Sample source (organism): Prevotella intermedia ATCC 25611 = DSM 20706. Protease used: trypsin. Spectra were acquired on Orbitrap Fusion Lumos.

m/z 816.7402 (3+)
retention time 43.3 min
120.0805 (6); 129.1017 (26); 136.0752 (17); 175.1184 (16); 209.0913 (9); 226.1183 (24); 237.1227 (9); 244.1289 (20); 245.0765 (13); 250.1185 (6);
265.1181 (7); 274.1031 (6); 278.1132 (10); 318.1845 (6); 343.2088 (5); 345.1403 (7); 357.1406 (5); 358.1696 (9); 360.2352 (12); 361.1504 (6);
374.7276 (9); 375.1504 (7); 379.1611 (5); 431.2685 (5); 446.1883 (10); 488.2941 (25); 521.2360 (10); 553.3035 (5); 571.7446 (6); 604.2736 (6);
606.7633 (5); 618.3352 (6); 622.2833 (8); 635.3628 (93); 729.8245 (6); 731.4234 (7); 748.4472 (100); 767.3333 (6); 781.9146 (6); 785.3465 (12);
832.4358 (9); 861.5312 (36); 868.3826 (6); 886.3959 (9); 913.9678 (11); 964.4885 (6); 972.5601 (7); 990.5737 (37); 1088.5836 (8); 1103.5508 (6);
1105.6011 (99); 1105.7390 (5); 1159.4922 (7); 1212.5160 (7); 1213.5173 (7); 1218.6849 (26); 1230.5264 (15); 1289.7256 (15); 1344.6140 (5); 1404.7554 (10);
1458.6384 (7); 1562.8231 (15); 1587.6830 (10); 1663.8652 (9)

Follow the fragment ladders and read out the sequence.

The precursor at m/z 816.7402 with charge 3+ has a neutral mass of 2447.199 Da.

y fragments, read from the C-terminus, starting with one water and one proton (19.018):
y1 175.1184: +156.1006 = R
y2 360.2352: +185.1168 = K(+57.02)
y3 488.2941: +128.0589 = Q
y4 635.3628: +147.0687 = F
y5 748.4472: +113.0844 = L/I
y6 861.5312: +113.0840 = L/I
y7 990.5737: +129.0425 = E
y8 1105.6011: +115.0274 = D
y9 1218.6849: +113.0838 = L/I
y10 1289.7256: +71.0407 = A
y11 1404.7554: +115.0298 = D
y13 1562.8231: +158.0677 = a gap consistent with A + S, or G + T
y14 1663.8652: +101.0421 = T
Last y -> MH+ (whole peptide): 784.34 = a gap, not read here

Here is the b series, read from the N-terminus and starting from a proton (1.007):
b2 244.1289: +243.1216 = a gap consistent with D + K, or R + S
b3 358.1696: +114.0407 = N
b4 521.2360: +163.0664 = Y
b5 622.2833: +101.0473 = T
b6 785.3465: +163.0632 = Y
b7 886.3959: +101.0494 = T
b? 1159.4922: +273.0963 = a gap consistent with C(+57.02) + L/I, or S + W
b? 1230.5264: +71.0342 = A
b? 1458.6384: +228.1120 = a gap consistent with D + L/I, or E + V, or M + P
b? 1587.6830: +129.0446 = E

So far the sequence reads [243.1216]NYTYT[158.0677]DALDELLFQK(cam)R, with masses in place of the unread parts. Each L may be isoleucine.

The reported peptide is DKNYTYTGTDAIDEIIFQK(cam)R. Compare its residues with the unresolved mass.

243.1216: DK, 243.122 by calculation
158.0677: GT, 158.069 by calculation
The whole peptide comes to 2447.197 Da, against 2447.199 measured.

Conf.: fairly high, 85%
Labelled peaks: 120.0805: Imm-F; 136.0752: Imm-Y; 175.1184: y1; 226.1183: b2-H2O; 237.1227: internal YT-CO; 244.1289: b2; 245.0765: internal DE; 250.1185: internal NY-CO; 265.1181: internal YT; 274.1031: internal GTD; 278.1132: internal NY; 318.1845: y4 2+; 343.2088: y2-NH3; 345.1403: internal GTDA; 358.1696: b3; 360.2352: y2; 361.1504: internal NYT-H2O; 374.7276: y5 2+; 375.1504: internal TGTD; 379.1611: internal NYT; 431.2685: y6 2+; 488.2941: y3; 521.2360: b4; 553.3035: y8 2+; 604.2736: b5-H2O; 606.7633: b11-H2O 2+; 618.3352: y4-NH3; 622.2833: b5; 635.3628: y4; 729.8245: b13 2+; 731.4234: y5-NH3; 748.4472: y5; 767.3333: b6-H2O; 781.9146: y13 2+; 785.3465: b6; 832.4358: y14 2+; 861.5312: y6; 868.3826: b7-H2O; 886.3959: b7; 913.9678: y15 2+; 964.4885: y16 2+; 972.5601: y7-H2O; 990.5737: y7; 1088.5836: y8-NH3; 1105.6011: y8; 1159.4922: b10; 1212.5160: b11-H2O; 1213.5173: b11-H2O M+1; 1218.6849: y9; 1230.5264: b11; 1289.7256: y10; 1404.7554: y11; 1458.6384: b13; 1562.8231: y13; 1587.6830: b14; 1663.8652: y14